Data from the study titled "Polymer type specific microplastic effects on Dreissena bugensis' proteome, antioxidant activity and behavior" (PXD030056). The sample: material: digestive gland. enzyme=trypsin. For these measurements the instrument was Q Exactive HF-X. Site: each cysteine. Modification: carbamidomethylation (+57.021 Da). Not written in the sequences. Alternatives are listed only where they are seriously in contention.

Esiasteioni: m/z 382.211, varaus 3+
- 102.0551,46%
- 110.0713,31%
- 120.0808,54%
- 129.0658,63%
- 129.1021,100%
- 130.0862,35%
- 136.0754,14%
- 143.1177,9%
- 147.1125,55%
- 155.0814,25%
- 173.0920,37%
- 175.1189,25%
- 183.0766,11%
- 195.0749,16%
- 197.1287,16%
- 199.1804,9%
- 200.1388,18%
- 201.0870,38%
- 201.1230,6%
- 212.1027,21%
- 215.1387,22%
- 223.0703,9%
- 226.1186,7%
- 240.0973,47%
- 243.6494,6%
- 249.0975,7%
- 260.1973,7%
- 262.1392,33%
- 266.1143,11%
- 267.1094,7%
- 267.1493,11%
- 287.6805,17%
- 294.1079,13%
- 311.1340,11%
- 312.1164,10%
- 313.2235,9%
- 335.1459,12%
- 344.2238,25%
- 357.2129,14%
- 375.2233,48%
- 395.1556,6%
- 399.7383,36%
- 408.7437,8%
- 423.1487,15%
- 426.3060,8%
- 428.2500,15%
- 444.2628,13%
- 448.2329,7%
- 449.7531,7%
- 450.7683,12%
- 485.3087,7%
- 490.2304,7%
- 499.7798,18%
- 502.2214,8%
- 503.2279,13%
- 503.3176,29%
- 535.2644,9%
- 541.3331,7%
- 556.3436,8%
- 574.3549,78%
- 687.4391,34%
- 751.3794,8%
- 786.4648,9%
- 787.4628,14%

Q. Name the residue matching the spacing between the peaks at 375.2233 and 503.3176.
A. Subtraction gives 128.0943, which matches the residue mass of lysine (K) (128.0950).

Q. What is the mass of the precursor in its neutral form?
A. 1143.611 Da, obtained as 3 × (m/z − 1.00728).

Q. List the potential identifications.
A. EQAEIAKLDK (prob. 99%)

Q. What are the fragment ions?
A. 102.06 [a1]; 129.10 [y1-H2O]; 130.09 [y1-NH3]; 147.11 [y1]; 173.09 [AE-CO internal]; 183.08 [AE-H2O internal]; 200.14 [AK internal]; 201.09 [AE internal]; 240.10 [b2-H2O]; 243.65 [y4-NH3²⁺]; 262.14 [y2]; 287.68 [y5²⁺]; 311.13 [b3-H2O]; 312.12 [b3-NH3]; 313.22 [IAK internal]; 344.22 [y6²⁺]; 357.21 [y3-H2O]; 375.22 [y3]; 399.74 [y7-H2O²⁺]; 408.74 [y7²⁺]; 426.31 [IAKL internal]; 428.25 [AKLD internal]; 444.26 [y8²⁺]; 485.31 [y4-H2O]; 499.78 [y9-NH3²⁺]; 503.32 [y4]; 556.34 [y5-H2O]; 574.35 [y5]; 687.44 [y6]